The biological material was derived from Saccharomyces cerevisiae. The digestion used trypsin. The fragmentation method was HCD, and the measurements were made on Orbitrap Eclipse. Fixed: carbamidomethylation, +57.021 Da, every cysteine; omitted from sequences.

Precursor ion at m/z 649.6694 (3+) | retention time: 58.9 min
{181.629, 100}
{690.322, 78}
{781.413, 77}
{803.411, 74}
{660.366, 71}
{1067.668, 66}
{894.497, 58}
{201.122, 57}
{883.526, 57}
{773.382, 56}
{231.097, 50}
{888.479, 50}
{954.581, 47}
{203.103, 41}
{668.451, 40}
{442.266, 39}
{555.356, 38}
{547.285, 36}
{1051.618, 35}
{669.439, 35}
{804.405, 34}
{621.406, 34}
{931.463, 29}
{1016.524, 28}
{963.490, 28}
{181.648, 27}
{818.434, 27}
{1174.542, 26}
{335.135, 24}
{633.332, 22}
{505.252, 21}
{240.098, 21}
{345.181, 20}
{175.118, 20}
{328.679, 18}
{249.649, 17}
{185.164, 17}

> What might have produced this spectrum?
1) PPFYNAIQQDLLDEKR, secure, 99%

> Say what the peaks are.
690.322 -> b(6), 803.411 -> b(7), 660.366 -> y(5), 888.479 -> y(7), 547.285 -> y(4), 931.463 -> b(8), 1016.524 -> y(8), 1174.542 -> b(10), 505.252 -> b(4), 175.118 -> y(1)